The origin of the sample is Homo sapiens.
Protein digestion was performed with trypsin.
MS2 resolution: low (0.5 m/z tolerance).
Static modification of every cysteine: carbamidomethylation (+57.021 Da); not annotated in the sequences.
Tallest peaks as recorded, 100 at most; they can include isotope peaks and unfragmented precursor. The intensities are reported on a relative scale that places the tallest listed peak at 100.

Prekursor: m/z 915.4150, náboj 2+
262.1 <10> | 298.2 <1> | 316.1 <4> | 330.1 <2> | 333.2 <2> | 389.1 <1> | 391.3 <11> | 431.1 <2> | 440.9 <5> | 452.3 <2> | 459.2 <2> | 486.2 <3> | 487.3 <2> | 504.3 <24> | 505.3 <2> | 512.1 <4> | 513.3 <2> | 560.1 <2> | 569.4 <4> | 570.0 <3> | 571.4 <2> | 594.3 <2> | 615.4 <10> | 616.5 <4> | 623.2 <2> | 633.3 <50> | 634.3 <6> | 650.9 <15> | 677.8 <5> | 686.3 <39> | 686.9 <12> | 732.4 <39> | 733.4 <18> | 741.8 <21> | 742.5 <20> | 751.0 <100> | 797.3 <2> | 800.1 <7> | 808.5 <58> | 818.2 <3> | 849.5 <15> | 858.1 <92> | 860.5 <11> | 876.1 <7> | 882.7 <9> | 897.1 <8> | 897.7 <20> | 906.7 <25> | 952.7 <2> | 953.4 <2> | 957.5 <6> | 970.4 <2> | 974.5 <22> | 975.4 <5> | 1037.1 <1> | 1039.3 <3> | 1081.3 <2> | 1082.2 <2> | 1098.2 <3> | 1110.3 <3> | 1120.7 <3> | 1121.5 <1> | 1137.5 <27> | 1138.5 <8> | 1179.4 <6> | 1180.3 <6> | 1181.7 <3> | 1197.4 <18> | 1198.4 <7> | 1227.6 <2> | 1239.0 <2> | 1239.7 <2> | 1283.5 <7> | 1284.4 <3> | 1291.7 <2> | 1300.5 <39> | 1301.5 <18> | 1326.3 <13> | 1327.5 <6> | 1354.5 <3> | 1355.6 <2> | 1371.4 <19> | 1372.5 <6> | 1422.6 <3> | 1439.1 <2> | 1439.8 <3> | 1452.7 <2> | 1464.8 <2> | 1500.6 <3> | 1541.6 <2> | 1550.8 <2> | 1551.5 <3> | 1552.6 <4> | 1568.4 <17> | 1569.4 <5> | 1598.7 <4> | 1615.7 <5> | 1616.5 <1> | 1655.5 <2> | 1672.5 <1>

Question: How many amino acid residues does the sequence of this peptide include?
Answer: 15 residues.

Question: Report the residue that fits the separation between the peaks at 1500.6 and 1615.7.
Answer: Spacing 115.1 -> aspartate (D), residue mass 115.0.

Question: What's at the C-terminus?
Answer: The residue is arginine (R).

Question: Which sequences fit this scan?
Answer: DVDEAYM[Dioxidation]NKVELESR
Probability correct: 0.90
Close rivals: none close

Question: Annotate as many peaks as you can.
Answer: y12²⁺ 751.0; y14²⁺ 858.1; y13²⁺ 808.5; y5 633.3; y11²⁺ 686.3; y6 732.4; y10 1300.5; y9 1137.5; parent-H2O²⁺ 906.7; y4 504.3; y8 974.5; y12-H2O²⁺ 741.8; y11 1371.4; y10 13C 1301.5; y6 13C 733.4; b10 1197.4; y10²⁺ 650.9; b11 1326.3; y3 391.3; y7 860.5; y5-H2O 615.4; y2 262.1; y9 13C 1138.5; y10-NH3 1283.5; b10 13C 1198.4; y5 13C 634.3; b11 13C 1327.5; y11 13C 1372.5; y8-NH3 957.5; b10-H2O 1179.4; y13 1615.7; y8 13C 975.4; b5-H2O 512.1; y13-NH3 1598.7; y5-H2O 13C 616.5; y9²⁺ 569.4; b13-NH3 13C 1552.6; y10-NH3 13C 1284.4; b13-NH3 1551.5; b12 1439.8; y4-H2O 486.2; b12-NH3 1422.6; y12 1500.6; y4 13C 505.3; b4 459.2; b8 970.4; b9-NH3 1081.3; b13-H2O 1550.8; b9-NH3 13C 1082.2; b3 330.1; b5-H2O 13C 513.3; y13 13C 1616.5